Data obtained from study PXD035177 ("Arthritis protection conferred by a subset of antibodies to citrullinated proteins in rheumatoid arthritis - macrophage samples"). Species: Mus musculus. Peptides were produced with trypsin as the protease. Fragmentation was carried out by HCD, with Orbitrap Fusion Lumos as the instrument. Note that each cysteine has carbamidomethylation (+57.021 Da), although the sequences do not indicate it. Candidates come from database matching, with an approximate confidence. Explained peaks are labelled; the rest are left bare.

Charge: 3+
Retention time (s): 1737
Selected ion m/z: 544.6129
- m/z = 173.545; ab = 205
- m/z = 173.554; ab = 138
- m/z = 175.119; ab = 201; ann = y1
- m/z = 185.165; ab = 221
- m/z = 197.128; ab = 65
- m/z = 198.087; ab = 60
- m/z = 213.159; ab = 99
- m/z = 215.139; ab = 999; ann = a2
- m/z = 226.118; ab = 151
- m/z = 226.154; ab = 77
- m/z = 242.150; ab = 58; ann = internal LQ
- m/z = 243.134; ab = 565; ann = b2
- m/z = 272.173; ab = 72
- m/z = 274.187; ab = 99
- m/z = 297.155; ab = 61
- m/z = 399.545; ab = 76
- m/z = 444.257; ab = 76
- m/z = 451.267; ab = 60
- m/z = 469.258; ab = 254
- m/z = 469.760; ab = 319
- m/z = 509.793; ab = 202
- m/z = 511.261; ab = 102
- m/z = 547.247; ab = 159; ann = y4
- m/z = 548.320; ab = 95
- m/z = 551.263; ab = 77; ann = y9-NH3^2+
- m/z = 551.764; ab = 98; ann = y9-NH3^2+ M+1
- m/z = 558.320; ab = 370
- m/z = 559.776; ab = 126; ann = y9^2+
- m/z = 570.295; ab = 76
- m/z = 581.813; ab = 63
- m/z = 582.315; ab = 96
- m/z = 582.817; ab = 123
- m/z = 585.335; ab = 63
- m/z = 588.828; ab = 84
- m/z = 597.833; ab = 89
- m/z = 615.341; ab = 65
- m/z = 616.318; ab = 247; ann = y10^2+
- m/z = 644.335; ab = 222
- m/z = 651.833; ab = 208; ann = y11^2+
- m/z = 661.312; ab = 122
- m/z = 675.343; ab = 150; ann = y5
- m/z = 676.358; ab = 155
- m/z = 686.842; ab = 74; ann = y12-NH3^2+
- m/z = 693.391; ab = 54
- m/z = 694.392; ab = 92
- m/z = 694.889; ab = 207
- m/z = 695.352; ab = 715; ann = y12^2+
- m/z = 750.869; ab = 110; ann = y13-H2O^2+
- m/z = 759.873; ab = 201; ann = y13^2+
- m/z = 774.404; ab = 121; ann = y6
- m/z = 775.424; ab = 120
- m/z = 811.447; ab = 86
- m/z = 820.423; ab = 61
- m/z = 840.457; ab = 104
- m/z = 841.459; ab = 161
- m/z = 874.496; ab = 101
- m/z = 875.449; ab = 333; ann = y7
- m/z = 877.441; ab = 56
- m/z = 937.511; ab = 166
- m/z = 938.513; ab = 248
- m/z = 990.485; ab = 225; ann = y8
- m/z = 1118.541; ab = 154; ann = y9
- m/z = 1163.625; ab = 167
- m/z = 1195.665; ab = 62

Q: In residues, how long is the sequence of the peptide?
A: 14 residues in total.

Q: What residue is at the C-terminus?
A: R, arginine.

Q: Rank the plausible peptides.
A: LESALQDTVKEQDR
Est. probability: 99%

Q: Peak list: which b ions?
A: b2.